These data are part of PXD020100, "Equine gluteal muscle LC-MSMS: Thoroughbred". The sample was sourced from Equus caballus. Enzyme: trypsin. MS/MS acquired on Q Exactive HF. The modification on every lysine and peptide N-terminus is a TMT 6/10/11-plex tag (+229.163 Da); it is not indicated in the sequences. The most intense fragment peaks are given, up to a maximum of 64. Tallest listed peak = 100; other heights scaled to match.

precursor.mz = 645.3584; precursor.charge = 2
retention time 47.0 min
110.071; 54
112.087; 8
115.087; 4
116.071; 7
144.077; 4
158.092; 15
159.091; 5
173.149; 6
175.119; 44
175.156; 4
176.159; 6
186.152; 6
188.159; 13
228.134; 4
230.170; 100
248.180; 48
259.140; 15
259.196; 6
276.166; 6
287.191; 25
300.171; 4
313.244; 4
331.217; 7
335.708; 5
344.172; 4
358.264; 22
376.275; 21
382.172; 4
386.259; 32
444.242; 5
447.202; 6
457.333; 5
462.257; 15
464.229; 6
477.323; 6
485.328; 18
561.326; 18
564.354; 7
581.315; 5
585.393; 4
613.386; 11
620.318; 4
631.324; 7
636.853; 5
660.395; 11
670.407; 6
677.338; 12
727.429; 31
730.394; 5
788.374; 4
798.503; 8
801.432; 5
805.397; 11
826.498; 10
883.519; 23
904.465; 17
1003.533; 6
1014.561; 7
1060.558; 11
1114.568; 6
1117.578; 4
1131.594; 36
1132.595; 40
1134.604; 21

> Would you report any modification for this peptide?
No, none.

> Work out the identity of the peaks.
175.119 = y1; 276.166 = y2; 464.229 = y4; 620.318 = y6; 677.338 = y7; 805.397 = y8; 904.465 = y9; 1003.533 = y10; 287.191 = b1; 386.259 = b2; 485.328 = b3; 613.386 = b4; 670.407 = b5; 727.429 = b6; 826.498 = b7; 883.519 = b8; 1014.561 = b9; 158.092 = y1-NH3; 259.140 = y2-NH3; 447.202 = y4-NH3; 788.374 = y8-NH3; 259.196 = a1; 358.264 = a2; 457.333 = a3; 585.393 = a4; 798.503 = a7; 636.853 = precursor-NH3 2+; 112.087 = immonium R-NH3; 230.170 = tag ion

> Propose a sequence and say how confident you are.
GVVQGGVGMTR, probability 99%

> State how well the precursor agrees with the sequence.
By calculation the m/z is 645.3635, which means an error of -7.9 ppm.

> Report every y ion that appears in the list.
y1, y2, y4, y6, y7, y8, y9 and y10.

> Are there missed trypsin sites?
Missed cleavages: none.